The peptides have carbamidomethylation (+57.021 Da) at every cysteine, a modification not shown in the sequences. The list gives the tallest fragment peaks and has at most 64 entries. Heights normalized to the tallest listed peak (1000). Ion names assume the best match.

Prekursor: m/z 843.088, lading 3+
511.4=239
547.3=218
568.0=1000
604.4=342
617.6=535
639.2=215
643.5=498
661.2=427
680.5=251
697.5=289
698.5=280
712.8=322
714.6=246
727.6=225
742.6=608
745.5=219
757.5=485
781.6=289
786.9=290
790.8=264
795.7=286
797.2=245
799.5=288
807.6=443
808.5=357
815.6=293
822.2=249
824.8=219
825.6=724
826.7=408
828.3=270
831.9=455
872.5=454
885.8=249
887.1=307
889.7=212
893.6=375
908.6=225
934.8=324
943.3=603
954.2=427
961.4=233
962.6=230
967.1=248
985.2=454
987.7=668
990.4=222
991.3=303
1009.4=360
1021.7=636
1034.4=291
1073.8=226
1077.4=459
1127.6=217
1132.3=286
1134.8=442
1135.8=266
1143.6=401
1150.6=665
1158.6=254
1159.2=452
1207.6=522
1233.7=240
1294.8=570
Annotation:
568.0	b10²⁺
987.7	y9
1150.6	y10
1021.7	b9
1294.8	y12
617.6	b11²⁺
1207.6	y11
757.5	y7
1077.4	b20²⁺
872.5	y8
1134.8	b10
661.2	b12²⁺
604.4	y11²⁺
934.8	b17²⁺
991.3	b18²⁺
697.5	y13²⁺
1135.8	b10 isotope
1158.6	b21²⁺
680.5	b6-H2O or b13-H2O²⁺
1233.7	b11
511.4	b9²⁺
908.6	b8
547.3	y5
Matches:
1. MLNHAMPILLVSGYDDPLGDYGK(+8.01) (high)
PTMs: a heavy SILAC label on K23; Elemental formula: C107[13C]6H175N25[15N]2O34S2; Explained intensity: 42%; Bond coverage: 13 of 22; Organism: Staphylococcus aureus; Precursor neutral mass: 2526.242 Da; Order not shown by the fragments: M1-I8, G19-D20, G22-K23

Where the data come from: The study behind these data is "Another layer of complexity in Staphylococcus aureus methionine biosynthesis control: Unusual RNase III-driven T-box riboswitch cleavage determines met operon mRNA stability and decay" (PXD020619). Derived from Staphylococcus aureus subsp. aureus str. Newman. Cleavage enzyme: trypsin. MS/MS fragmentation: CID. Expect fragment mass errors of up to 0.5 m/z.